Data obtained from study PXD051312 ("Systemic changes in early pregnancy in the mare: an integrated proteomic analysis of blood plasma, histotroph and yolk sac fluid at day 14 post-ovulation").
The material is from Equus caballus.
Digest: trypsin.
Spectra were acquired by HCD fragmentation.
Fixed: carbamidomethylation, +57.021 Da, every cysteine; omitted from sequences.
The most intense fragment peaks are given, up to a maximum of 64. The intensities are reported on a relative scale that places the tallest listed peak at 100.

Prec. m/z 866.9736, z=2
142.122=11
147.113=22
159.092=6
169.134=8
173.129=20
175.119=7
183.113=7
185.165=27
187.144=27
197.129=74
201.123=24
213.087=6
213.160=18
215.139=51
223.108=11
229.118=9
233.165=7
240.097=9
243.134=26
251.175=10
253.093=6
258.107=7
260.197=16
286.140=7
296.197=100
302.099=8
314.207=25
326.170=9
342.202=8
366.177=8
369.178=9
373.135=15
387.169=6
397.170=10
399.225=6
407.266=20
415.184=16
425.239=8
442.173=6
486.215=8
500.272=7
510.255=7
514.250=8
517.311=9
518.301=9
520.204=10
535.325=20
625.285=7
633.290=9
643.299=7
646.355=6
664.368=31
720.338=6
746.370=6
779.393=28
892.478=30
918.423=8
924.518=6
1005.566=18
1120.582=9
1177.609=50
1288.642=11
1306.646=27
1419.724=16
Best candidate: LTVLEGDILDEQFLK (very strong)
Elemental formula: C79H129N17O26 | Precursor error: +1.8 ppm | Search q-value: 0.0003 | Species: Equus caballus | Neutral mass: 1731.933 Da
Labelled peaks: 296.197 = b3-H2O, 197.129 = b2-H2O, 215.139 = b2, 1177.609 = y10, 664.368 = y5, 892.478 = y7, 779.393 = y6, 1306.646 = y11, 187.144 = a2, 185.165 = int VL-CO, 243.134 = int LE, 314.207 = b3, 201.123 = int TV, 147.113 = y1, 535.325 = y4, 173.129 = int TV-CO, 407.266 = y3, 213.160 = int VL, 1005.566 = y8, 415.184 = int LEGD, 1419.724 = y12, 260.197 = y2, 373.135 = int DEQ, 1288.642 = y11-H2O, 520.204 = int DEQF, 240.097 = int EQ-H2O, 1120.582 = y9, 518.301 = y4-NH3, 229.118 = int DI, 517.311 = y4-H2O, 302.099 = int EGD, 342.202 = int VLE, 258.107 = int EQ, 286.140 = int GDI, 183.113 = int TV-H2O, 399.225 = int VLEG, 646.355 = y5-H2O